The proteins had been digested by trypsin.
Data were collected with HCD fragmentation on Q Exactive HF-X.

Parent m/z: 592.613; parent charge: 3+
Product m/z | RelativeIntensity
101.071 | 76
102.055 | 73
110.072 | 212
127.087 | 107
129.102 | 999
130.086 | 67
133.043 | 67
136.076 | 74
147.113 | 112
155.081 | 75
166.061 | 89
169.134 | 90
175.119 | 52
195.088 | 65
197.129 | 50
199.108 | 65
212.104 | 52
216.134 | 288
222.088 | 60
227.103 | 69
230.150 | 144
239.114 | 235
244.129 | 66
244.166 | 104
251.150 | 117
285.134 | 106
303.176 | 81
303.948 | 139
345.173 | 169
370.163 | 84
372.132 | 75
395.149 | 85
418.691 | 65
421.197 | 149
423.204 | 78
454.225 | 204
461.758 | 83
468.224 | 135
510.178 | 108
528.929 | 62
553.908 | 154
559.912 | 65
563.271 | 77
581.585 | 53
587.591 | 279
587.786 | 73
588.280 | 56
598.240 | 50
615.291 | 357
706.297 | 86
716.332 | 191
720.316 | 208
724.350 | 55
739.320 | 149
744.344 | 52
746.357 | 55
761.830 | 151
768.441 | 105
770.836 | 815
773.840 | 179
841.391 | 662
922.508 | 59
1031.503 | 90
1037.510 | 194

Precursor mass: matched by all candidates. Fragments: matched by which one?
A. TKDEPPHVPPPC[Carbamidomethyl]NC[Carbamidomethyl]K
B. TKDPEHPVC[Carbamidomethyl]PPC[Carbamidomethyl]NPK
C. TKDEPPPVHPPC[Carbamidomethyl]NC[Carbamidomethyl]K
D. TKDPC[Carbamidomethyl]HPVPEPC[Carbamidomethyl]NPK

D, i.e. TKDPC[Carbamidomethyl]HPVPEPC[Carbamidomethyl]NPK.

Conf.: 99%
Identified fragments:
mz,ion
102.055,E immonium
110.072,H immonium
129.102,y1-H2O
130.086,y1-NH3
133.043,C(cam) immonium
147.113,y1
230.150,b2
244.166,y2
345.173,b3
370.163,b6++
372.132,internal-PC[Carbamidomethyl]N
395.149,internal-PC[Carbamidomethyl]H
418.691,b7++
421.197,y7++
468.224,b8++
510.178,internal-DPC[Carbamidomethyl]H
587.786,y10++
615.291,y5
716.332,y12++
739.320,b6
744.344,y6
773.840,y13++
841.391,y7
1037.510,y9